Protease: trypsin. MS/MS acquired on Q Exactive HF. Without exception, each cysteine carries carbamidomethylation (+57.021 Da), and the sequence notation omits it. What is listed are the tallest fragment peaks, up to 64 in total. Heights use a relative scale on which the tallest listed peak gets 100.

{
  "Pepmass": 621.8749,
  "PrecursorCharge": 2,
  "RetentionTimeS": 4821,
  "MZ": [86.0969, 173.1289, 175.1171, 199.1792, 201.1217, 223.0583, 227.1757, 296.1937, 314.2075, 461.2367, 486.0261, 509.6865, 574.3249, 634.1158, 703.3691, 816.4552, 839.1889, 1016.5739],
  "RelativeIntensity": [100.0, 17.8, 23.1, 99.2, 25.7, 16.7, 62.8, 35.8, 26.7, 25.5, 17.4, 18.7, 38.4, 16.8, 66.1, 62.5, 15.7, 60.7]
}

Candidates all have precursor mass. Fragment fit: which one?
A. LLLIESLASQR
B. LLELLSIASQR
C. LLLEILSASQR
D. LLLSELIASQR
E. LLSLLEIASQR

E, which is LLSLLEIASQR. Matched b and y fragment ions: 4 for A, 4 for B, 3 for C, 5 for D and 7 for E.

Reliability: very strong, 99%
Identified fragments: 175.1171 = y(1), 574.3249 = y(5), 703.3691 = y(6), 816.4552 = y(7), 1016.5739 = y(9), 227.1757 = b(2), 314.2075 = b(3), 296.1937 = b(3)-H2O, 199.1792 = a(2), 173.1289 = internal LS-CO, 201.1217 = internal LS, 86.0969 = imm L/I